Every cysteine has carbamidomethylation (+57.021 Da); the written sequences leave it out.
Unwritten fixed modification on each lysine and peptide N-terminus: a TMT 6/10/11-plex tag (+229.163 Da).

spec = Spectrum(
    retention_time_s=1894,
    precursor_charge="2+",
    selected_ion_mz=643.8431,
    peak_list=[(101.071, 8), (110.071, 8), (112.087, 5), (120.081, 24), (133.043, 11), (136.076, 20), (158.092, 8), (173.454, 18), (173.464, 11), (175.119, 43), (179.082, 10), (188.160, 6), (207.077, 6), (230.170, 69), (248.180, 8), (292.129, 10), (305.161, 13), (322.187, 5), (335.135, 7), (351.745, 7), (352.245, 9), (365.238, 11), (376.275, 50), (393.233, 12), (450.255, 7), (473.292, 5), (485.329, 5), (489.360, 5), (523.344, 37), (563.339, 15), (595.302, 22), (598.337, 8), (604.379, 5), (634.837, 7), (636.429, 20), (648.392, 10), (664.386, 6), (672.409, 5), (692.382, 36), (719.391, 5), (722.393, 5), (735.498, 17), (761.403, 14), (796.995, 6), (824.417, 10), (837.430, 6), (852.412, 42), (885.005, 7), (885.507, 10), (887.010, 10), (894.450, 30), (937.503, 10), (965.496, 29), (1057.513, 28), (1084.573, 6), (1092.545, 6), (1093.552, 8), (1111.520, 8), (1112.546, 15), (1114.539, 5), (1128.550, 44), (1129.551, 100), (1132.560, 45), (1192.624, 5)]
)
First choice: YGLECLFR 99%
PTMs: only the fixed ones; Theoretical neutral mass: 1285.6692 Da; Backbone bonds with an ion: 7 of 7; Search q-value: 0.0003; Order not fixed by the main ion series: none
Fragment annotation:
y1	175.119
y2	322.187
y4	595.302
y6	837.430
y7	894.450
b1	393.233
b2	450.255
b3	563.339
b4	692.382
b5	852.412
b6	965.496
y1-NH3	158.092
y2-NH3	305.161
a1	365.238
a4	664.386
a5	824.417
a6	937.503
prec-H2O^2	634.837
R-NH3 immonium	112.087
F immonium	120.081
C(cam) immonium	133.043
Y immonium	136.076
whole tag	230.170

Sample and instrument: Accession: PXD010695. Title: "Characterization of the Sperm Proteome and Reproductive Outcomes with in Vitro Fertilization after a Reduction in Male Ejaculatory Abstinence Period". Organism of origin: Homo sapiens. Sperm proteins digested with trypsin; label-free LC-MS/MS proteomics and analysis of lysine modifications (trimethyl, butyryl, propionyl, malonyl). Sample conditions: material: sperm from semen; clinical group: normal. enzyme=trypsin. MS/MS on Orbitrap Fusion, fragmentation by HCD.